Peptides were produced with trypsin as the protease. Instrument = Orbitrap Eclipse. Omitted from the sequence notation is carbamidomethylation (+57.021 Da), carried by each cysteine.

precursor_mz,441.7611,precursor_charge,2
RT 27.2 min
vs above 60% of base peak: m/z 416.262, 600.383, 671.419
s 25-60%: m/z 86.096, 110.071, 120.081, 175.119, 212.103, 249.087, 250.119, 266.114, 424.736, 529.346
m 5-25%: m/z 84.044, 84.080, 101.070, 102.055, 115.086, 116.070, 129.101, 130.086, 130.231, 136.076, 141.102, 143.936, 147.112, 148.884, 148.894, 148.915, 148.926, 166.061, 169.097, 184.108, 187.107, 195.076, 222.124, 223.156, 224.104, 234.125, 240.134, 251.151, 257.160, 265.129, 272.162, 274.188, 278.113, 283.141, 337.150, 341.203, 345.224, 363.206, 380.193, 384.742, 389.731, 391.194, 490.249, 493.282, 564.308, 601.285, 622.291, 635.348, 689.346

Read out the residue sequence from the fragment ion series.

With a charge of 2+, the precursor at m/z 441.7611 amounts to 881.508 Da as a neutral molecule.

y ladder, starting at 19.018 for water plus a proton, read from the C-terminus:
y1 175.119: +156.101 = R
y2 274.188: +99.069 = V
y3 345.224: +71.036 = A
y4 416.262: +71.038 = A
y5 529.346: +113.084 = L/I
y6 600.383: +71.037 = A
y7 671.419: +71.036 = A
End of the y ladder to MH+: 211.10 = tentatively N + P, order unknown

We read the b series from the N-terminus, starting from a proton (1.007):
b2 212.103: +211.096 = tentatively N + P, order unknown
b3 283.141: +71.038 = A

Sequence with mass gaps: (211.096 Da)AALAAVR. Any L could be I.

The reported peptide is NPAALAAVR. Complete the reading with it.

211.096 Da is NP, whose residues add up to 211.096.
The peptide's calculated mass is 881.508 Da.

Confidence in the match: high, 99%
Marked peaks: [(86.096, "Imm-L/I"), (141.102, "internal PA-28"), (169.097, "internal PA"), (175.119, "y1"), (184.108, "a2"), (195.076, "b2-17"), (212.103, "b2"), (240.134, "internal PAA"), (257.160, "y2-17"), (265.129, "b3-18"), (266.114, "b3-17"), (274.188, "y2"), (283.141, "b3"), (337.150, "b4-17"), (345.224, "y3"), (384.742, "y8^2+"), (416.262, "y4"), (529.346, "y5"), (600.383, "y6"), (671.419, "y7")]